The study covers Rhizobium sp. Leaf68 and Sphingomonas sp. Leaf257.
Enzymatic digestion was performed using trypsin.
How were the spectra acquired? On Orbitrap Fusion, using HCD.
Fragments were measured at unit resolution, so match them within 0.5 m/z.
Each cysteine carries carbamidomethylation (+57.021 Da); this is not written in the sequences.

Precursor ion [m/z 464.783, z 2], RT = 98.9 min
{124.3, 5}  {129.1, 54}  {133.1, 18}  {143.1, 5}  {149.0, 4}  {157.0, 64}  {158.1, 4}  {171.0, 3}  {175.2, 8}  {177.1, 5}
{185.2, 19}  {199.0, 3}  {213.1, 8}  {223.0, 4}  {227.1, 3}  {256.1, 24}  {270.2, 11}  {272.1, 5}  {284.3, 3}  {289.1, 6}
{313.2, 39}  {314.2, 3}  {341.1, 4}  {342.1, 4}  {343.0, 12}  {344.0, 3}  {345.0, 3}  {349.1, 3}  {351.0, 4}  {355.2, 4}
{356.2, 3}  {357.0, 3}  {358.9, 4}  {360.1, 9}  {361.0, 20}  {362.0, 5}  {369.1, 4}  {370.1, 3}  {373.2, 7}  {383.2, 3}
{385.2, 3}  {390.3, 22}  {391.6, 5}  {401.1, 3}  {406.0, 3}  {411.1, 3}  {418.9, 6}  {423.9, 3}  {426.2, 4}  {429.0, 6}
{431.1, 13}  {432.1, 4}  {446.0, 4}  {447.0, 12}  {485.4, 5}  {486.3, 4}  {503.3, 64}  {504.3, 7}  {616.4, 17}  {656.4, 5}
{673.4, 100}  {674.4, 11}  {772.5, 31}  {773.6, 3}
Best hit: RRLAWAR
ID confidence: 0.65
Alternative assignments: RVGLELGGK (prob. 0.10)
Measured neutral mass: 927.551 Da
Interpreted peaks, taking the likeliest candidate:
175.2 y1 +R
503.3 y4 +AWA
616.4 y5 +L
772.5 y6 +R
313.2 b2 +RR
157.0 y1-H2O
129.1 a1
504.3 y4 isotope
773.6 y6 isotope